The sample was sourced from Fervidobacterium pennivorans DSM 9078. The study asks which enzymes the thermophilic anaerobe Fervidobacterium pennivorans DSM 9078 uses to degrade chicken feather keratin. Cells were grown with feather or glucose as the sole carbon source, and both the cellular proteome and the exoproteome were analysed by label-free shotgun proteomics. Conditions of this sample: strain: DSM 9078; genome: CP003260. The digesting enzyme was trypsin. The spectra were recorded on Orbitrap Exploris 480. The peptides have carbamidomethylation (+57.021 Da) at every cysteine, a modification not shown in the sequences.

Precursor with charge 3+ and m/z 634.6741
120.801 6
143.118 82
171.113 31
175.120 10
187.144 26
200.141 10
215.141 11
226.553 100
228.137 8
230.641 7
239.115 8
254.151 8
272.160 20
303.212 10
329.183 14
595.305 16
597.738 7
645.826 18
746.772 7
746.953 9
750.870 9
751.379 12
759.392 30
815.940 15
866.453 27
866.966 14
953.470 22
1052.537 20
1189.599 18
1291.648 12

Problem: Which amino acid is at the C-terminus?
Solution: Arginine, i.e. R.

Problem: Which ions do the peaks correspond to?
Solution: y1 +R 175.12, y2 +K 303.21, y7 953.47, y8 +V 1052.54, y9 +H 1189.60, y9++ 595.31, y10++ +T 645.83, y12++ +NI 759.39, y13++ +I 815.94, y14++ +T 866.45, b2 +GI 171.11, b3 +T 272.16, y12-NH3++ 750.87, b3-H2O 254.15, a2 143.12, int. IT-CO 187.14, int. IN-CO 200.14, int. IT 215.14, int. IN 228.14, int. TH 239.12, int. TIN 329.18, y12-NH3++ M+1 751.38

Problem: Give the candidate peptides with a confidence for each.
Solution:
* GITINITHVEYQTEKR	99%

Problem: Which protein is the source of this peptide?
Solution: Elongation factor Tu (tuf, H9UD99), residues 60 to 75.